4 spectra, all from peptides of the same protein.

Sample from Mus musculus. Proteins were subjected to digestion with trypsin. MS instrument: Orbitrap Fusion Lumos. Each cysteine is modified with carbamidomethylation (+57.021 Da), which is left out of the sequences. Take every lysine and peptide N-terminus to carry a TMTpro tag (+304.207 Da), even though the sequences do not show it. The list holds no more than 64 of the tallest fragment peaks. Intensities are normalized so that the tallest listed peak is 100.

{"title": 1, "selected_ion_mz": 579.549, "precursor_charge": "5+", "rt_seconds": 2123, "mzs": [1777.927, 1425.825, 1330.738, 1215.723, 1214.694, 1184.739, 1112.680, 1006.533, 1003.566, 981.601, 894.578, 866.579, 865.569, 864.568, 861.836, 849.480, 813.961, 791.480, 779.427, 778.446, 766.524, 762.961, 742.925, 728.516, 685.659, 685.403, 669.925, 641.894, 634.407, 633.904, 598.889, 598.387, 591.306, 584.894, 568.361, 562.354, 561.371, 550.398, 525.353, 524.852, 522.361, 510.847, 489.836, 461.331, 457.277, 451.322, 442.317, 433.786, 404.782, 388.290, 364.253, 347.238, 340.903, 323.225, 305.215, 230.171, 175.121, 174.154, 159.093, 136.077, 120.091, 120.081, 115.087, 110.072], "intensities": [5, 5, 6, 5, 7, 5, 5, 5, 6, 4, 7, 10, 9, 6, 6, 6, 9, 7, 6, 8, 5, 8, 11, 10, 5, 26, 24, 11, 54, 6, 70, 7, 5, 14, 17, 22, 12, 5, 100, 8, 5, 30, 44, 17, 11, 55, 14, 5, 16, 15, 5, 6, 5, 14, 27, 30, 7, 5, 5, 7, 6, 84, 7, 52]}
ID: KAIGAFAAADSFDHKK
Estimated confidence: very strong
Peaks accounted for:
110.072	imm(H)
120.081	imm(F)
305.215	cleaved tag
340.903	y_3^3+
404.782	b_2^2+
442.317	y_2^2+
451.322	y_1
457.277	y_6^3+
489.836	b_4^2+
510.847	y_3^2+
525.353	b_5^2+
568.361	y_4^2+
598.889	b_6^2+
634.407	b_7^2+
641.894	y_5^2+
669.925	b_8^2+
685.403	int(DHK)
742.925	y_7^2+
762.961	b_10^2+
778.446	y_8^2+
813.961	y_9^2+
849.480	y_10^2+

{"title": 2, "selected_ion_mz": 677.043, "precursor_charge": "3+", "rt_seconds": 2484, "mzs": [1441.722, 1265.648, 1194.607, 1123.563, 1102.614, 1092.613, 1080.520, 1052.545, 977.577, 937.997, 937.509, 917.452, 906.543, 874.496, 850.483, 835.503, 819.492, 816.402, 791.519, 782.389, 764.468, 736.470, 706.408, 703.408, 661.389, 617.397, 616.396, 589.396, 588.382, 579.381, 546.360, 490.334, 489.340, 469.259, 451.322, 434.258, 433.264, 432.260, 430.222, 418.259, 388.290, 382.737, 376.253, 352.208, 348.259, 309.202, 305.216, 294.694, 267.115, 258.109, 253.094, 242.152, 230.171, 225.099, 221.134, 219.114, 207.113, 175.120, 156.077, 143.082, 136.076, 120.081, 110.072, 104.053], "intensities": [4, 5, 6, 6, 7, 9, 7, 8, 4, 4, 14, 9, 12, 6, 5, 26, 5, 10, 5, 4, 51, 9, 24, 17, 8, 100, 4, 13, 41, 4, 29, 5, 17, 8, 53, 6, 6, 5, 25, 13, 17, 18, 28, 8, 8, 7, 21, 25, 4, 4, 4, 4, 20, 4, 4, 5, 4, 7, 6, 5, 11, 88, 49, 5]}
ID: AIGAFAAADSFDHK
Estimated confidence: very strong
Peaks accounted for:
110.072	imm(H)
120.081	imm(F)
143.082	int(AA)
219.114	int(AF)
225.099	int(DH-CO)
242.152	int(IGA)
253.094	int(DH)
258.109	int(AAD)
294.694	y_2^2+
305.216	cleaved tag
348.259	a_1
352.208	y_3^2+
376.253	b_1
451.322	y_1
469.259	y_5^2+
489.340	b_2
546.360	b_3
588.382	y_2
617.397	b_4
703.408	y_3
736.470	a_5
764.468	b_5
835.503	b_6
850.483	y_4
906.543	b_7
937.509	y_5
977.577	b_8
1052.545	y_6
1092.613	b_9
1194.607	y_8
1265.648	y_9
1441.722	b_12

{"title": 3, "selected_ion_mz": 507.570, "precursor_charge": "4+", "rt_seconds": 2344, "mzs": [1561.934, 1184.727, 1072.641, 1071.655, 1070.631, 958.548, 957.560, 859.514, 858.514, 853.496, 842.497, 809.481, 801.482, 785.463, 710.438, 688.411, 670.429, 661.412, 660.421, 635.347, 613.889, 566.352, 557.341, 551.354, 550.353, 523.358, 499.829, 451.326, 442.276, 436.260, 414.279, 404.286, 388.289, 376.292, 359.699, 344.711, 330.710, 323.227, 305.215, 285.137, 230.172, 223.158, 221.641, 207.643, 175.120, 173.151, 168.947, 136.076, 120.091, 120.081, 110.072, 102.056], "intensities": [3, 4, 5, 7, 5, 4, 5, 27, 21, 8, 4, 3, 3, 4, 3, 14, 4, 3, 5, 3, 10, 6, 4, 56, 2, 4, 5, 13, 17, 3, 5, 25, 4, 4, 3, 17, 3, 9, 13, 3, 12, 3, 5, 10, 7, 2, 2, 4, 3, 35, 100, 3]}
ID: VFHILDKDK
Estimated confidence: very strong
Peaks accounted for:
110.072	imm(H)
120.081	imm(F)
285.137	int(FH)
305.215	cleaved tag
344.711	b_3^2+
376.292	a_1
404.286	b_1
451.326	y_1
499.829	y_3^2+
523.358	a_2
551.354	b_2
557.341	y_4^2+
566.352	y_2
613.889	y_5^2+
660.421	a_3
661.412	y_6-H2O^2+
670.429	y_6^2+
688.411	b_3
801.482	b_4

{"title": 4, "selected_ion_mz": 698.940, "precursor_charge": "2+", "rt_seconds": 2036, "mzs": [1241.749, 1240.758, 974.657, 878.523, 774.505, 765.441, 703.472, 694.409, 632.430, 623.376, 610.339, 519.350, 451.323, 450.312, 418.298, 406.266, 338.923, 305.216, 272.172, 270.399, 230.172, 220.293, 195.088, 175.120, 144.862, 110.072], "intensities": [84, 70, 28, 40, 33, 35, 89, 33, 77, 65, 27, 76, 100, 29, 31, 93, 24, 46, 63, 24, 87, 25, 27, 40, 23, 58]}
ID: TLLAAGDK
Estimated confidence: very strong
Peaks accounted for:
305.216	cleaved tag
406.266	b_1
451.323	y_1
519.350	b_2
623.376	y_3
632.430	b_3
694.409	y_4
703.472	b_4
765.441	y_5
774.505	b_5
878.523	y_6

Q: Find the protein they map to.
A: Parvalbumin alpha (Pvalb, P32848).

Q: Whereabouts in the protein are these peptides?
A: KAIGAFAAADSFDHKK (14-29), AIGAFAAADSFDHK (15-28), VFHILDKDK (47-55), TLLAAGDK (85-92).

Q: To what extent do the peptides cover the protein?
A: Covered: 33 of 110 residues = 30%.